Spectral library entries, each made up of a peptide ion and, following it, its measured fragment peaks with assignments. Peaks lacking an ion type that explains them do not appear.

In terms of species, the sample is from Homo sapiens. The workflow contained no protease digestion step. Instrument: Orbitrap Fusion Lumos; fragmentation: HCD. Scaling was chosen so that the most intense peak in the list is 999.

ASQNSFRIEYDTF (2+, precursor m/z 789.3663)
1033.5071  999 [b(9)],
1311.5955  849 [b(11)],
267.1339  600 [y(2)],
120.0809  580 [imm. F],
166.0864  379 [y(1)],
1291.5969  370 [y(10)],
136.0758  359 [imm. Y],
1196.5654  356 [b(10)],
1177.5522  290 [y(9)],
217.0819  277 [int. DT],
791.3805  270 [b(7)],
1005.5119  230 [a(9)],
1090.5204  196 [y(8)],
904.4666  192 [b(8)],
364.1499  191 [y(3)-H2O],
243.1081  157 [int. QN],
943.4509  156 [y(7)],
249.1237  155 [y(2)-H2O],
876.4639  138 [a(8)],
216.0978  135 [int. SQ],
189.0872  130 [int. DT-CO],
279.0974  123 [int. YD],
159.0764  123 [b(2)],
1016.4822  120 [b(9)-NH3],
1168.5698  119 [a(10)],
380.1460  104 [int. YDT],
131.0813  104 [a(2)],
1413.6539  102 [b(12) M+1],
1412.6489  98 [b(12)],
1273.5864  92 [y(10)-H2O],
269.1249  83 [b(3)-H2O],
527.2150  81 [y(4)-H2O],
198.0875  81 [int. SQ-H2O]
Confidence in the match: confident

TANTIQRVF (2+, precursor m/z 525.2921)
120.0809  999 [imm. F],
877.4896  869 [y(7)],
549.3157  719 [y(4)],
145.0973  667 [a(2)],
166.0862  654 [y(1)],
662.4044  561 [y(5)],
173.0922  522 [b(2)],
763.4451  405 [y(6)],
860.4713  210 [y(7)-NH3],
421.2550  184 [y(3)]
Confidence in the match: confident

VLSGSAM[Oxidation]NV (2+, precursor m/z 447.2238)
185.1649  999 [a(2)],
213.1600  354 [b(2)],
232.1292  141 [y(2)],
215.1026  115 [y(2)-NH3],
379.1642  113 [y(3)],
515.2819  98 [b(6)],
497.2733  90 [b(6)-H2O],
118.0865  89 [y(1)],
617.2886  82 [y(7)-CH4SO],
644.3091  69 [b(7)-H2O],
681.2838  67 [y(7)],
777.3469  62 [y(8)-NH3],
662.3168  62 [b(7)],
303.1296  54 [int. SGSA],
363.1347  53 [int. GSAM[Oxidation]],
362.1381  50 [y(3)-NH3]
Confidence in the match: confident

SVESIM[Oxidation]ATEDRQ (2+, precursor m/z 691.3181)
866.3673  999 [y(7)],
719.3317  788 [y(6)],
159.1129  602 [a(2)],
1066.4817  538 [y(9)],
802.3666  519 [y(7)-CH4SO],
187.1077  481 [b(2)],
648.2917  371 [y(5)],
1002.4877  327 [y(9)-CH4SO],
385.1715  311 [b(4)-H2O],
1195.5248  291 [y(10)],
979.4496  230 [y(8)],
1131.5284  203 [y(10)-CH4SO],
547.2480  132 [y(4)],
403.1825  129 [b(4)],
316.1502  111 [b(3)],
1177.5160  110 [y(10)-H2O],
303.1774  107 [y(2)],
418.2045  107 [y(3)],
915.4515  99 [y(8)-CH4SO],
498.2545  94 [b(5)-H2O],
433.6877  84 [y(7) 2+],
663.3047  82 [b(6)],
147.0764  82 [y(1)]
Confidence in the match: confident

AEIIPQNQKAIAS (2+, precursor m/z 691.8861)
314.1710  999 [b(3)],
956.5162  991 [y(9)],
201.0871  552 [b(2)],
667.3531  275 [int. PQNQKA],
478.7616  260 [y(9) 2+],
596.3157  197 [int. PQNQK],
1093.6023  117 [b(10)],
173.0922  101 [a(2)],
427.2543  97 [b(4)],
286.1761  92 [a(3)],
226.1187  85 [int. PQ],
399.2599  83 [a(4)],
468.2208  81 [int. PQNQ],
199.1805  77 [int. II-CO],
177.0870  72 [y(2)],
939.4988  64 [y(9)-NH3],
938.5115  62 [y(9)-H2O],
1069.6000  59 [y(10)],
489.3038  53 [y(5)],
731.4074  50 [y(7)],
340.1624  42 [int. PQN],
535.3046  36 [y(10) 2+],
859.4650  36 [y(8)],
547.3040  35 [b(10) 2+],
1206.6899  31 [b(11)],
185.1285  28 [int. AI],
469.7561  26 [y(9)-H2O 2+],
159.0764  25 [y(2)-H2O],
227.1750  25 [int. II],
442.2400  24 [int. NQKA],
371.2040  24 [int. NQK],
157.1336  23 [int. AI-CO],
470.2502  23 [y(9)-NH3 2+]
Confidence in the match: confident